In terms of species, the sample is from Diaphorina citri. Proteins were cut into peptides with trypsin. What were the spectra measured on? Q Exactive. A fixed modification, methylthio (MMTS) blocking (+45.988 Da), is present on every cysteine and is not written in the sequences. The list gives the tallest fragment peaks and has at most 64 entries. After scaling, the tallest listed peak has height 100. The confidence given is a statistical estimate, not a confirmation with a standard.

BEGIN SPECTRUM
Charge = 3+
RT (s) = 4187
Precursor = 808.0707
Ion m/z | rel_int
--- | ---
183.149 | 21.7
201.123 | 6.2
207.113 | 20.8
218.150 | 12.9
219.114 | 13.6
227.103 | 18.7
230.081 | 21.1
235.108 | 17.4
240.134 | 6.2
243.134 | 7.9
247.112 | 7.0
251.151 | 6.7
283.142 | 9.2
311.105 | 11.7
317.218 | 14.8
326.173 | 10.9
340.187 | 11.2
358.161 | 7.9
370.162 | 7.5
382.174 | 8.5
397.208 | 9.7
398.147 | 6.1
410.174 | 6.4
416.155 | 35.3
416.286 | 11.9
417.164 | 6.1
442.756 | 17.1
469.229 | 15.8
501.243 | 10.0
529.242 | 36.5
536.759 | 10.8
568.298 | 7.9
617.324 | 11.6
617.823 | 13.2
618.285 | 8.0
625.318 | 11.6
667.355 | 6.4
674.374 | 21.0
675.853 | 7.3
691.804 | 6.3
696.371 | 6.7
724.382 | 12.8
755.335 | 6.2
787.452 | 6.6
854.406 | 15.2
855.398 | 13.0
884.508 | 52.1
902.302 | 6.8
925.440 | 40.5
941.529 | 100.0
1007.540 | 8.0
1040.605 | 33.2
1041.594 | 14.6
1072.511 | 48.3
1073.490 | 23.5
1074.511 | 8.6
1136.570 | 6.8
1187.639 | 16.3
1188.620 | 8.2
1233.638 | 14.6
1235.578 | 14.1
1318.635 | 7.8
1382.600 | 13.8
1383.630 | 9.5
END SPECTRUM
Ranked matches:
  YDHLPEVAFYM(+15.99)VGPIEEVVAK - almost certain
Formula: C113H168N24O33S
Precursor error: -1.0 ppm
Explained intensity: 70%
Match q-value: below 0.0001
Protein's organism: Diaphorina citri
Measured neutral mass: 2421.190 Da
Order not fixed by the main ion series: Y1-H3, P5-E6, A20-K21
Fragment assignments:
201.123  y2-NH3
218.150  y2
219.114  internal-AF
227.103  internal-PE
243.134  internal-IE
247.112  internal-M(+15.99)V
251.151  internal-HL
311.105  internal-YM(+15.99)
317.218  y3
326.173  internal-PEV
340.187  internal-LPE
358.161  internal-EEV
382.174  internal-AFY
397.208  internal-PEVA
398.147  b3-H2O
410.174  internal-YM(+15.99)V
416.155  b3
416.286  y4
442.756  y8++
469.229  internal-PIEE
501.243  a4
529.242  b4
536.759  b9++
568.298  internal-PIEEV
618.285  b10++
674.374  y6
675.853  y12++
691.804  b11++
755.335  b6
787.452  y7
854.406  b7
884.508  y8
925.440  b8
941.529  y9
1040.605  y10
1072.511  b9
1187.639  y11
1235.578  b10
1382.600  b11